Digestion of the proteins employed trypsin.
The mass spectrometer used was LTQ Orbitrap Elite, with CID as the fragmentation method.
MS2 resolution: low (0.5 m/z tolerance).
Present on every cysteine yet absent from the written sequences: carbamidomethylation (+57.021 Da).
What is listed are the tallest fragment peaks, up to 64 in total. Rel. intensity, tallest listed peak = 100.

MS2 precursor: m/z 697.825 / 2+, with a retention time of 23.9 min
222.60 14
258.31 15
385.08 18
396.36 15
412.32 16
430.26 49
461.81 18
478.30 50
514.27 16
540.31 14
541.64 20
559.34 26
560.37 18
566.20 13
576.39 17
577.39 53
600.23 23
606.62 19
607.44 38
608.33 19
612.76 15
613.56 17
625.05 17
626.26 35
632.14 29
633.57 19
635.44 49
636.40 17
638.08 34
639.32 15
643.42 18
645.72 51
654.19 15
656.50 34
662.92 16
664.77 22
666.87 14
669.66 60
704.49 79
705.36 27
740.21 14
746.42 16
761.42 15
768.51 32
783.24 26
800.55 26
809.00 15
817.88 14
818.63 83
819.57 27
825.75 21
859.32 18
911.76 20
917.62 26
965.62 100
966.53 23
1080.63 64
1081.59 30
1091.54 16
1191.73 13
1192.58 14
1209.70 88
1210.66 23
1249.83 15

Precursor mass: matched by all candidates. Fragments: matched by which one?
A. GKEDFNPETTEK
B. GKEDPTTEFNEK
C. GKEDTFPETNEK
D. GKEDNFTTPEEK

Answer: A
Looking at matched b and y ions, we get 14 for A, 8 for B, 8 for C and 10 for D.

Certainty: almost certain, 99%
Peak identities: 478.30 is y4 | 607.44 is y5 | 704.49 is y6 | 818.63 is y7 | 965.62 is y8 | 1080.63 is y9 | 1209.70 is y10 | 669.66 is y11(2+) | 430.26 is b4 | 577.39 is b5 | 917.62 is b8 | 625.05 is b11(2+) | 258.31 is y2-18 | 800.55 is y7-18 | 412.32 is b4-18 | 559.34 is b5-18 | 608.33 is y5 M+1 | 705.36 is y6 M+1 | 819.57 is y7 M+1 | 966.53 is y8 M+1 | 1081.59 is y9 M+1 | 1210.66 is y10 M+1